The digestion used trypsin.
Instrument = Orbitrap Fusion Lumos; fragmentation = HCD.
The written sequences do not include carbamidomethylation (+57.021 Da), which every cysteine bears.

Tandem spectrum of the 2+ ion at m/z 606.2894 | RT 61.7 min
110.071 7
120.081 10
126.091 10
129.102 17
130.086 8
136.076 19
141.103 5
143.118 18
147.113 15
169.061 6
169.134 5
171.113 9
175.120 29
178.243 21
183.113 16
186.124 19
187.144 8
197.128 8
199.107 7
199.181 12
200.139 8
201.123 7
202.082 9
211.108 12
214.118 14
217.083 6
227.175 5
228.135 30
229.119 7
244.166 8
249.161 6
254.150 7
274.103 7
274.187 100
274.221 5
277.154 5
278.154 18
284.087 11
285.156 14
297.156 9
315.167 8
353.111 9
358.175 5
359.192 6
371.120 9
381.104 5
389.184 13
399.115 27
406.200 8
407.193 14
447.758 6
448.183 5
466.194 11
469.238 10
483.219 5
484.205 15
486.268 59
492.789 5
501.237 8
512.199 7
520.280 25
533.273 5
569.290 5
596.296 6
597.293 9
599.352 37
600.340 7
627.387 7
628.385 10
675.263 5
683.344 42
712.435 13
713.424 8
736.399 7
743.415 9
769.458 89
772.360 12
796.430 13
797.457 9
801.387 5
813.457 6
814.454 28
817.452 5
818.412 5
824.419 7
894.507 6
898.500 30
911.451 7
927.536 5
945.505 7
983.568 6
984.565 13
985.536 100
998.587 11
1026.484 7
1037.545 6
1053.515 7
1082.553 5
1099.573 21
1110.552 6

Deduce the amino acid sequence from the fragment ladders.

With a charge of 2+, the precursor at m/z 606.2894 amounts to 1210.564 Da as a neutral molecule.

For the y series, read from the C-terminus and start from water plus a proton (19.018):
y1 147.113: +128.095 = K
y2 278.154: +131.041 = M
y3 407.193: +129.039 = E
y4 520.280: +113.087 = L/I
y5 683.344: +163.064 = Y
y6 796.430: +113.086 = L/I
y7 911.451: +115.021 = D
Interval from the last y ion to the full peptide (MH+): 300.12 = a gap that may be H + Y, or N + W (this step gives no order)

These steps get as far as {300.12}DLYLEMK, leaving the gaps open. Mass does not tell L from I, so L stands for either.

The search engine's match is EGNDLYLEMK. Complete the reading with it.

300.12 Da is EGN, whose residues add up to 300.107.
The peptide's calculated mass is 1210.554 Da.

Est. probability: 90%
What each peak is: 147.113 y1; 278.154 y2; 407.193 y3; 520.280 y4; 683.344 y5; 796.430 y6; 911.451 y7; 129.102 y1-H2O; 130.086 y1-NH3; 389.184 y3-H2O; 169.061 b2-H2O; 284.087 b3-NH3; 399.115 b4-NH3; 512.199 b5-NH3; 675.263 b6-NH3; 136.076 immonium Y
Likely also present: INSEGLIPDVR, 2+, precursor 606.83. Ions: 175.120 y1; 228.135 b2; 274.187 y2; 315.167 b3; 486.268 y4; 599.352 y5; 712.435 y6; 769.458 y7; 898.500 y8; 985.536 y9; 1099.573 y10